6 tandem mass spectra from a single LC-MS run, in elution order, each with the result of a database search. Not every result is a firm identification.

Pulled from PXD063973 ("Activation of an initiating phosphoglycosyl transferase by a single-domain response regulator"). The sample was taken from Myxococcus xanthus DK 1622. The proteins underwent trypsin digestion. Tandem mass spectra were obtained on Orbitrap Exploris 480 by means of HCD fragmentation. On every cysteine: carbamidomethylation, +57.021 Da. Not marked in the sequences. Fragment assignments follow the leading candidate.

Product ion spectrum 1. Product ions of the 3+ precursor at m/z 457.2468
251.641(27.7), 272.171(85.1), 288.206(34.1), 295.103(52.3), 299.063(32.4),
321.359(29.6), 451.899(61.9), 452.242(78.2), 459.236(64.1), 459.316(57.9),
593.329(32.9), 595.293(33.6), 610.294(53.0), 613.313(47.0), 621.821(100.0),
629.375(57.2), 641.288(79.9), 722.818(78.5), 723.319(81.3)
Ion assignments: no ion series assigned
Candidate sequences: unidentified
Neutral mass: 1368.719 Da

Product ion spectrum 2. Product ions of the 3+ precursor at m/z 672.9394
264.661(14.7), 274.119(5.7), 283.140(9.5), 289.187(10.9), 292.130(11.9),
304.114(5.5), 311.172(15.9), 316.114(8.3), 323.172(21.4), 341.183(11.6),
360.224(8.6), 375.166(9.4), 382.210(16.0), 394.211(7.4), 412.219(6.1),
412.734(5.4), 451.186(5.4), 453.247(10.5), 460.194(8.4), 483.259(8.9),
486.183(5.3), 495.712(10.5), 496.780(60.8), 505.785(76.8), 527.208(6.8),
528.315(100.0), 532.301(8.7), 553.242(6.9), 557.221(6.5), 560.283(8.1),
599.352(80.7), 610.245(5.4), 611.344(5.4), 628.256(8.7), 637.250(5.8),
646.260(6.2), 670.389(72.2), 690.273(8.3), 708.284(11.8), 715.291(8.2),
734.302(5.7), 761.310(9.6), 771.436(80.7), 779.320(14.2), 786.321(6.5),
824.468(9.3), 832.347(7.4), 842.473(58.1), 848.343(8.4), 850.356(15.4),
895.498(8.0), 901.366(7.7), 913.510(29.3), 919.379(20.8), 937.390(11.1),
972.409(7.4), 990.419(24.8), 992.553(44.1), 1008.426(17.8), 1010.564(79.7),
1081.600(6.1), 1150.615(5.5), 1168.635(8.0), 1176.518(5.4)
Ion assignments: no ion series assigned
Candidate sequences: no reliable match
Neutral mass: 2015.796 Da
Several fragments fit a peptide of similar m/z: GFSTDEAAASAPAATAAPAAAAK (3+), giving 289.187 [y3], 292.130 [b3], 360.224 [y4], 528.315 [y6], 599.352 [y7], 637.250 [b6], 670.389 [y8], 708.284 [b7], 771.436 [y9], 779.320 [b8], 842.473 [y10], 850.356 [b9], 913.510 [y11], 937.390 [b10], 1008.426 [b11], 1010.564 [y12], 1081.600 [y13], 1168.635 [y14], 1176.518 [b13]

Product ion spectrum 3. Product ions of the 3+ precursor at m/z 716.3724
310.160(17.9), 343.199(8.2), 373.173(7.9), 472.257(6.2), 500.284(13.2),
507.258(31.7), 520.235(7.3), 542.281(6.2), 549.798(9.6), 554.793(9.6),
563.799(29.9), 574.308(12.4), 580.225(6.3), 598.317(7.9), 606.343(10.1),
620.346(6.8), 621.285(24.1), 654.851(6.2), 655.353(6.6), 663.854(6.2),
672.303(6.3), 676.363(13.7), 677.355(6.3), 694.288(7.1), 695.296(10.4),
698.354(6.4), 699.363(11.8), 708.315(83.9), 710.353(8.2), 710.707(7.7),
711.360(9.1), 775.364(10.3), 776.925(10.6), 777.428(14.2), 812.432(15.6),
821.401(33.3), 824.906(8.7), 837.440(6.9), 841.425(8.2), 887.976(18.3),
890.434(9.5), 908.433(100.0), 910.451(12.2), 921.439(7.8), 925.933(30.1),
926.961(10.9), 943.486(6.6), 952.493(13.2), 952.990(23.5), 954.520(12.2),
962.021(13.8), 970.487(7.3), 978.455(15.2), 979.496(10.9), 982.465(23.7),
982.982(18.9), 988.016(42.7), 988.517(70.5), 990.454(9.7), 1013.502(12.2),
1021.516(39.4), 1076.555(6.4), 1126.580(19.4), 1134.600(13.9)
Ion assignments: no ion series assigned
Candidate sequences: not identified
Neutral mass: 2146.095 Da

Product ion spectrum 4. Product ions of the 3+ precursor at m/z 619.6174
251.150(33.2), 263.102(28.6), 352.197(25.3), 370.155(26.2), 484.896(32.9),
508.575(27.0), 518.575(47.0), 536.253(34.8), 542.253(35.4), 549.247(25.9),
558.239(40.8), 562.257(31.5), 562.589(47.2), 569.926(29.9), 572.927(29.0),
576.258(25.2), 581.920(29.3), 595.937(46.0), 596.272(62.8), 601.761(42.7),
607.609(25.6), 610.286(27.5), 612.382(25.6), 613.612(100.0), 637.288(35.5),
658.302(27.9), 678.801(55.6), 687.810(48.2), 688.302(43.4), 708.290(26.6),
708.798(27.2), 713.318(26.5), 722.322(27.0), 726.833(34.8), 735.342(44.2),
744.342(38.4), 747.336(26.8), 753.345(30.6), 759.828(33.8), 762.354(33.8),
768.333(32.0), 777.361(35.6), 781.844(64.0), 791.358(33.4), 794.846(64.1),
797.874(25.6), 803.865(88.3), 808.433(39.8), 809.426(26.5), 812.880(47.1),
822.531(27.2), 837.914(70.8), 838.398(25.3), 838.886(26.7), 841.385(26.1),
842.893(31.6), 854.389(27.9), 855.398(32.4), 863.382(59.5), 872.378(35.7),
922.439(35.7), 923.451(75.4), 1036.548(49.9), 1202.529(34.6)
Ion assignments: no ion series assigned
Candidate sequences: none found
Neutral mass: 1855.830 Da

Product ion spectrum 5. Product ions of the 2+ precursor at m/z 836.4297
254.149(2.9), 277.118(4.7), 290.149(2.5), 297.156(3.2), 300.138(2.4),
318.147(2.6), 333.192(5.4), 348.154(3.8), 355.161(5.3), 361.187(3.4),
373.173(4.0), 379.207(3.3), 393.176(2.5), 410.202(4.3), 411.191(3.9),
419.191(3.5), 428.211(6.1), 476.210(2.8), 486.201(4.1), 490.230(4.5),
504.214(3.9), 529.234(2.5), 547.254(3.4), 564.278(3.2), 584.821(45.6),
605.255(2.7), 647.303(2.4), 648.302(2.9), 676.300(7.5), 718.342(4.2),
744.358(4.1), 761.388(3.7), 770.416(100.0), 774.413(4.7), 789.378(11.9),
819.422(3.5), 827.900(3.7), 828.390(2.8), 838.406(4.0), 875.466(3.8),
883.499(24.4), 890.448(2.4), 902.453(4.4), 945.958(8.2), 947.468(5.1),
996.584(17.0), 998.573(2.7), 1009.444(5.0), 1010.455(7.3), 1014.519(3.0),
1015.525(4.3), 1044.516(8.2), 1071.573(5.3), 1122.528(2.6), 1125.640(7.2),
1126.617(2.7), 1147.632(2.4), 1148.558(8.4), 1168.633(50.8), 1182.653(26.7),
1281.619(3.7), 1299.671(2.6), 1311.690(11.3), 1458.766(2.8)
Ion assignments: no ion series assigned
Candidate sequences: no confident match
Neutral mass: 1670.845 Da
Several fragments fit a peptide of similar m/z: AAAFEGELIPAAQIDR (2+), giving 361.187 [b4], 490.230 [b5], 547.254 [b6], 770.416 [y7], 789.378 [b8], 883.499 [y8], 996.584 [y9], 1182.653 [y11], 1311.690 [y12], 1458.766 [y13]

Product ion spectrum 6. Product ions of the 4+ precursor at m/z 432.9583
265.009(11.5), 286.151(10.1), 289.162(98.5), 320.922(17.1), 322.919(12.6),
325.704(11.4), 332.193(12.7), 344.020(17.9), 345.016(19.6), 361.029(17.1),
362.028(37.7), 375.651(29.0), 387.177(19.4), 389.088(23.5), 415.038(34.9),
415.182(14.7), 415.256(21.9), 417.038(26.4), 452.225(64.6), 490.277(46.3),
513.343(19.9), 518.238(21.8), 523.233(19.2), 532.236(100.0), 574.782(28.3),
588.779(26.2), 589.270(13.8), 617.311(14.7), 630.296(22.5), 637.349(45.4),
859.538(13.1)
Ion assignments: no ion series assigned
Candidate sequences: unassigned
Neutral mass: 1727.804 Da